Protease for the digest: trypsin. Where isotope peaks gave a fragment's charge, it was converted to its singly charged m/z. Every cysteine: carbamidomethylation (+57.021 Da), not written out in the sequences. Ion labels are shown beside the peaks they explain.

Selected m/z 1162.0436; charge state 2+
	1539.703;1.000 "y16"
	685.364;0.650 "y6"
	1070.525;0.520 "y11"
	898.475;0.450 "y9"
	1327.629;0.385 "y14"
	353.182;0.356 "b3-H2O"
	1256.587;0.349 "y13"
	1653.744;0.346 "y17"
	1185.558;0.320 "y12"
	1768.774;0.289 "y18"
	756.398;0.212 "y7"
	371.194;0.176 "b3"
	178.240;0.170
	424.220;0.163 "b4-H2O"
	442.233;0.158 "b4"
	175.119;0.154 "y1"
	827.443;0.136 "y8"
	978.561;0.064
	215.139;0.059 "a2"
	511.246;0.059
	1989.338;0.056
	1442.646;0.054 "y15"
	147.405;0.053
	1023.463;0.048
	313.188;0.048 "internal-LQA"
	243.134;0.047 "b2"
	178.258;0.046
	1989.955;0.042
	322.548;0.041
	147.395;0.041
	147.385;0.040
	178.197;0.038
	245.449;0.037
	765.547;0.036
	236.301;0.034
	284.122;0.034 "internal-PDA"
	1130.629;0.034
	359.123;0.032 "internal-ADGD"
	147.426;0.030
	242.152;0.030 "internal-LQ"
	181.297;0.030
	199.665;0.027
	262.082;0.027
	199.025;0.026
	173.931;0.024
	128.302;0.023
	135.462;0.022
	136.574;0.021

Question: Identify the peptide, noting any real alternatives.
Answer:
1) ELQALDNPDAADGDAAAPNALDR (confidence 99%)

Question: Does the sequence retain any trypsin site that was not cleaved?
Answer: Zero missed sites.